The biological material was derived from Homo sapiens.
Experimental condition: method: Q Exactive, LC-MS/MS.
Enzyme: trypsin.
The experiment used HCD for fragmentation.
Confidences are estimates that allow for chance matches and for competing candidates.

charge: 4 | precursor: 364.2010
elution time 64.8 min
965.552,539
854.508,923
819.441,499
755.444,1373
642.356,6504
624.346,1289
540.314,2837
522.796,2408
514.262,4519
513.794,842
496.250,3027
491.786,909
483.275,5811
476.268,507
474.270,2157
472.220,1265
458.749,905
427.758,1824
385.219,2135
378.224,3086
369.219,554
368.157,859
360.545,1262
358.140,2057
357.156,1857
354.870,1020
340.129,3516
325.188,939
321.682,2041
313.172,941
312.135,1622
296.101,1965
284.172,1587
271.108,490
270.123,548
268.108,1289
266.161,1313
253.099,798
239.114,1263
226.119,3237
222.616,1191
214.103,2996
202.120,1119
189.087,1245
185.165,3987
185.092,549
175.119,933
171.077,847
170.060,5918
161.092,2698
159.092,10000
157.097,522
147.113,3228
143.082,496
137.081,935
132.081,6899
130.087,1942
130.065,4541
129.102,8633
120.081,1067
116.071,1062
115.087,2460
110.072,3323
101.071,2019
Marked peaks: 147.11 is y1 +K; 284.17 is y2 +H; 385.22 is y3 +T; 514.26 is y4 +E; 642.36 is y5 +K; 321.68 is y5^2; 755.44 is y6 +I; 378.22 is y6^2; 854.51 is y7 +V; 427.76 is y7^2; 491.79 is y8^2 +Q; 540.31 is y9^2 +P; 360.55 is y9^3; 472.22 is b4; 129.10 is y1-H2O; 130.09 is y1-NH3; 266.16 is y2-H2O; 496.25 is y4-H2O; 624.35 is y5-H2O; 313.17 is y5-NH3^2; 369.22 is y6-H2O^2; 483.28 is y8-NH3^2; 270.12 is b2-H2O; 357.16 is b3-H2O; 157.10 is int SP-CO; 161.09 is int TS-CO; 171.08 is int TS-H2O; 185.09 is int SP; 189.09 is int TS; 226.12 is int PQ; 239.11 is int TH; 325.19 is int PQV; 368.16 is int ETH; 101.07 is immonium Q; 110.07 is immonium H; 159.09 is immonium W
Possible sequences: {"WTSPQVIKETHK": "confident"}
Modifications: none
Theoretical neutral mass: 1452.7725 Da
Precursor mass error: +1.6 ppm
Bond coverage: 9 of 11
Protein's organism: Homo sapiens
Stretches of unproven order: W1-S3